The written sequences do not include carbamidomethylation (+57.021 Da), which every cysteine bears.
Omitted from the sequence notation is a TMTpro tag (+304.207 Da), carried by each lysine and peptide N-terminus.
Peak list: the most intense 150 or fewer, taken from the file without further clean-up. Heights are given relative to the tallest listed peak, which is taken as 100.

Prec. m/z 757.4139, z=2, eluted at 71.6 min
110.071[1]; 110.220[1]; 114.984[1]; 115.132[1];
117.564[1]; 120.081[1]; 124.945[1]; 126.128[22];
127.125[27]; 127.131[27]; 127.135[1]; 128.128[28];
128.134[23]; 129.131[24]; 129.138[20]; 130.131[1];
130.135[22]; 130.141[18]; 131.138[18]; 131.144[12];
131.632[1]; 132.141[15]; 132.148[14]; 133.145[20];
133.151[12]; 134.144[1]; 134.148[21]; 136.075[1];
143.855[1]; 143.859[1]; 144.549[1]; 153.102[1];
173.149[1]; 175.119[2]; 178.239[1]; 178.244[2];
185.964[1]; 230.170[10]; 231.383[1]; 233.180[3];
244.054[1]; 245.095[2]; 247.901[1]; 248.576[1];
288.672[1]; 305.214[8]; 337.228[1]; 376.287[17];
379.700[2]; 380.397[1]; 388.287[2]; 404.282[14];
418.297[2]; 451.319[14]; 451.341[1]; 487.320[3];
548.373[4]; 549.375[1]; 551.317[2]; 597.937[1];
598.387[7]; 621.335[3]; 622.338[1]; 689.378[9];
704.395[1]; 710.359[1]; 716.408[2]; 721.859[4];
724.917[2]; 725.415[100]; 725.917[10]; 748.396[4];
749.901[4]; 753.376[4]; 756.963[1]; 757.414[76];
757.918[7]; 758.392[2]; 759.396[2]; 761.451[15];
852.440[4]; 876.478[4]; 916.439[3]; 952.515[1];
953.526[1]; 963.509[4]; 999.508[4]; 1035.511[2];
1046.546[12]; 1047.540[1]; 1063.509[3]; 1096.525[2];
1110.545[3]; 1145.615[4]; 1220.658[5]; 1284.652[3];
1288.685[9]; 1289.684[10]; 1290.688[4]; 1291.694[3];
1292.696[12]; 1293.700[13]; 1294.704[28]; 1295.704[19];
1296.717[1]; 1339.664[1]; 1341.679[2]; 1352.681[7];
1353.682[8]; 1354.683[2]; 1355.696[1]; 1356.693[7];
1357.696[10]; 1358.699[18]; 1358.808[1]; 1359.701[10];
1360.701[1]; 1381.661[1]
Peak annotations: parent-64(2+) (725.415), parent(2+) (757.414), reporter ion (128.128), reporter ion (127.125), reporter ion (127.131), reporter ion (129.131), reporter ion (128.134), reporter ion (130.135), reporter ion (126.128), reporter ion (134.148), reporter ion (133.145), reporter ion (129.138), reporter ion (130.141), reporter ion (131.138), a1 (376.287), reporter ion (132.141), y3 (761.451), y1 (451.319), reporter ion (132.148), b1 (404.282), reporter ion (131.144), y6-64 (1046.546), reporter ion (133.151), parent-64(2+)+i (725.917), b4-64 (689.378), whole tag (305.214), parent(2+)+i (757.918), y2 (598.387), b6-64 (999.508), b4 (753.376), y5 (963.509), y4 (876.478), b5-64 (852.440), y6 (1110.545), b5 (916.439), b2-64 (487.320), b6 (1063.509), b2 (551.317), a6 (1035.511), reporter ion (130.131), reporter ion (134.144), Imm-Y (136.075), reporter ion (127.135), Imm-F (120.081)
Interpretation: VM[Oxidation]SDYFK
Confidence in the match: secure
Theoretical neutral mass: 1512.8143 Da | Mass error: -0.7 ppm | Bond coverage: 6 of 6 | From protein: Conserved oligomeric Golgi complex subunit 5 (COG5, Q9UP83) | Residues: 675-681 | Taxon: Homo sapiens | Precursor neutral mass: 1512.813 Da

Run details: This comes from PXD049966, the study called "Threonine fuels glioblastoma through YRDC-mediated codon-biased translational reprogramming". The sample was prepared from Homo sapiens. Recorded for this sample: strain: GSC456; material: glioblastoma stem cells; health: glioblastoma; fraction: 04. Protease used: trypsin. These are HCD spectra acquired on Orbitrap Fusion Lumos.